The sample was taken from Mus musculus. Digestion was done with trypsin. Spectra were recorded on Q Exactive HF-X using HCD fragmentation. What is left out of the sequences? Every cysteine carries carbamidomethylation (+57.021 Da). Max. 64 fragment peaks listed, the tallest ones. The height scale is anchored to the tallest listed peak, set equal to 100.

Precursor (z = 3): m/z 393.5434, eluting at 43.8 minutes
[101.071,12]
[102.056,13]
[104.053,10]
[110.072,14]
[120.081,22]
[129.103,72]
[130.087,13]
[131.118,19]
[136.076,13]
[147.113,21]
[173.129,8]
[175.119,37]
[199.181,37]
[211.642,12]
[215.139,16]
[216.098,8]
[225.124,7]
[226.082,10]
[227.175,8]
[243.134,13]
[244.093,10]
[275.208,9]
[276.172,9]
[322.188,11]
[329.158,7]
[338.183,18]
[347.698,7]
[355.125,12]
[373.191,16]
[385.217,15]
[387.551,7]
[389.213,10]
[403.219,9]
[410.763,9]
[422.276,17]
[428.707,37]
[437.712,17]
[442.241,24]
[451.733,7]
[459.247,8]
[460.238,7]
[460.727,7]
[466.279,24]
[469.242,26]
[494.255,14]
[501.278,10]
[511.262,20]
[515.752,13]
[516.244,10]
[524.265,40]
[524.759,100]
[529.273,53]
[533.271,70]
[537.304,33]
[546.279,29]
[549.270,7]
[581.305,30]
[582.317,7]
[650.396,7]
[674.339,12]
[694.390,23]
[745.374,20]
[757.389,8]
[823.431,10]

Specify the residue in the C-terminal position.
It is arginine (R).

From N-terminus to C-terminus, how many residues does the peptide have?
9 residues in total.

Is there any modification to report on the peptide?
No reportable modification.

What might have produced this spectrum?
1. LQNELDKYR: almost certain

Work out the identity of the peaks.
imm. Q at 101.07, imm. E at 102.06, imm. Y at 136.08, y1 at 175.12, b2-NH3 at 225.12, y2 at 338.18, y5 2+ at 347.70, y6-H2O 2+ at 403.22, y7-H2O 2+ at 460.24, y7-NH3 2+ at 460.73, y3 at 466.28, y7 2+ at 469.24, y8-H2O 2+ at 524.27, y8-NH3 2+ at 524.76, y8 2+ at 533.27, y4 at 581.31, y5 at 694.39, y6 at 823.43

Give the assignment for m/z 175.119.
The signal at m/z 175.119 corresponds to y1, namely the last residue (R), charge 1+.

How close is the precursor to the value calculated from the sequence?
Against the calculated m/z of 393.5437, the error is -0.6 ppm.